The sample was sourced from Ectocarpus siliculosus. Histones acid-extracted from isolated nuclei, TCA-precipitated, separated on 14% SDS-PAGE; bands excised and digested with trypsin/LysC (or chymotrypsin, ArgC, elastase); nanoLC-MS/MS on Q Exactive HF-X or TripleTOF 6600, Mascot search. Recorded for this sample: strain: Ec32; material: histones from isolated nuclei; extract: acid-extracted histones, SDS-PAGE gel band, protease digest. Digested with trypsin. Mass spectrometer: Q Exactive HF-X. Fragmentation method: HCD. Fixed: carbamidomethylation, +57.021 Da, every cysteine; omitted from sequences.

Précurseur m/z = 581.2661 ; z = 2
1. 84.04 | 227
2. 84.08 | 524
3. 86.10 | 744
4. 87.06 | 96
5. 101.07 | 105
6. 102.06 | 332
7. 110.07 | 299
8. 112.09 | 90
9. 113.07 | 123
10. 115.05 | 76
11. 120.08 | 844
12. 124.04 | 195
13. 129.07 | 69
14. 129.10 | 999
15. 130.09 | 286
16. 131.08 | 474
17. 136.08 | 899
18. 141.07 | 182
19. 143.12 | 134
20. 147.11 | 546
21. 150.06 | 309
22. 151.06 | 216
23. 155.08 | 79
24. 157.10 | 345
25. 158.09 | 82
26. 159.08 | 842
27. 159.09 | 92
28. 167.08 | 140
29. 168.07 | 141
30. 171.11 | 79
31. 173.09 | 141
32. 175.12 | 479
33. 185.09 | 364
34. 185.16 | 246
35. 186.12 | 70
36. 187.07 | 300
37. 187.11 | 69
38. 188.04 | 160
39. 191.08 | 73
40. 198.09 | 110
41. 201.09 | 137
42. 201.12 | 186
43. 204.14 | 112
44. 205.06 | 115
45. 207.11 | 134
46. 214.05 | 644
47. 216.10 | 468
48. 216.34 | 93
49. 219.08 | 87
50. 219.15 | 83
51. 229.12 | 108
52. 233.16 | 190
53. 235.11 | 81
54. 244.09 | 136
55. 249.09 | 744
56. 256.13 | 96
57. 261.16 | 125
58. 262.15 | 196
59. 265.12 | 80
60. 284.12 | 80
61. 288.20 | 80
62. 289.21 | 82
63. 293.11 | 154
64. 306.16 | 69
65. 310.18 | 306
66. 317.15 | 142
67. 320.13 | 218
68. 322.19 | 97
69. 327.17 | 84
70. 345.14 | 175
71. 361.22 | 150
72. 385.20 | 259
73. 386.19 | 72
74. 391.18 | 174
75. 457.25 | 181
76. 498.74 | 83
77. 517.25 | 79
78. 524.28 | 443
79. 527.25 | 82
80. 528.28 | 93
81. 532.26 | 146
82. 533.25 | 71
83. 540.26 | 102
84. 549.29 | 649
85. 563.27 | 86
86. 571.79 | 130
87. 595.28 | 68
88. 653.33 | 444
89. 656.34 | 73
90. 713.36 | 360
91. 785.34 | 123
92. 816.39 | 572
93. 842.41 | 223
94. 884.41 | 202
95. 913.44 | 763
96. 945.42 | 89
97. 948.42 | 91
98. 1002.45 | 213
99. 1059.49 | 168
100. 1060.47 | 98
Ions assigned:
y1: 147.11
y2: 310.18
y4: 528.28
y6: 656.34
y7: 713.36
y8: 842.41
y9: 913.44
y10: 1060.47
b2: 249.09
b3: 320.13
y1-H2O: 129.10
y1-NH3: 130.09
b2-CH4SO: 185.09
b3-CH4SO: 256.13
int. EGG: 244.09
imm. E-H2O: 84.04
imm. K-NH3: 84.08
imm. E: 102.06
imm. F: 120.08
imm. Y: 136.08
Best candidate: TM[Oxidation]AEGGAAFYK (99%)
Modified residues: oxidation on M2
Theoretical neutral mass: 1160.5172 Da
Mass error: +0.4 ppm
Explained intensity: 35%
Bond coverage: 8 of 10
Residues whose order the peaks leave open: G6-A7, A8-F9